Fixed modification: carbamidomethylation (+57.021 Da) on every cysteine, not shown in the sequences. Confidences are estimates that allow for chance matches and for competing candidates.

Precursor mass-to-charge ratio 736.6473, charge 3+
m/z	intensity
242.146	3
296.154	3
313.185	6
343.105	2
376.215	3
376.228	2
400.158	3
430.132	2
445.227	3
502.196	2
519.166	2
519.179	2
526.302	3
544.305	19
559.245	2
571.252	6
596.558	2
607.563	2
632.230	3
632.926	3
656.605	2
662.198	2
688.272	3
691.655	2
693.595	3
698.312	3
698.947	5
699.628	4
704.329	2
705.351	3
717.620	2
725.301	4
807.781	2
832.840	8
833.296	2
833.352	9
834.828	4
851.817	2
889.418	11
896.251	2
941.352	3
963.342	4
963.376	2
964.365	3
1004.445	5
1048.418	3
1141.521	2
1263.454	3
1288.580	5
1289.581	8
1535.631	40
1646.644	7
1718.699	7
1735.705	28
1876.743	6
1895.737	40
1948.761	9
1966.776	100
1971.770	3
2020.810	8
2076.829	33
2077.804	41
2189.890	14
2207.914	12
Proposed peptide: IQACAESCFHDGQCPATQK (prob. 0.99)
Formula: C89H138N28O32S3; Explained intensity: 74%; Bonds covered: 13 of 18; Neutral mass: 2206.920 Da
Interpreted peaks: 1966.78 [y17] | 2077.80 [y18-NH3] | 1535.63 [y13] | 1895.74 [y16] | 2076.83 [y18-H2O] | 1735.71 [y15] | 544.31 [y5] | 2207.91 [precursor] | 889.42 [y8] | 1948.76 [y17-H2O] | 832.84 [y14++] | 1646.64 [y14-H2O] | 1718.70 [y15-NH3] | 313.19 [b3] | 571.25 [y10++] | 1288.58 [y11] | 698.95 [y18+++] | 1004.45 [y9] | 242.15 [b2] | 526.30 [y5-H2O] | 376.22 [y3] | 400.16 [int. FHD] | 296.15 [b3-NH3] | 704.33 [y6] | 1141.52 [y10]

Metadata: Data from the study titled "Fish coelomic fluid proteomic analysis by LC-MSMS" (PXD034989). Enzyme: trypsin. The data come from timsTOF Pro.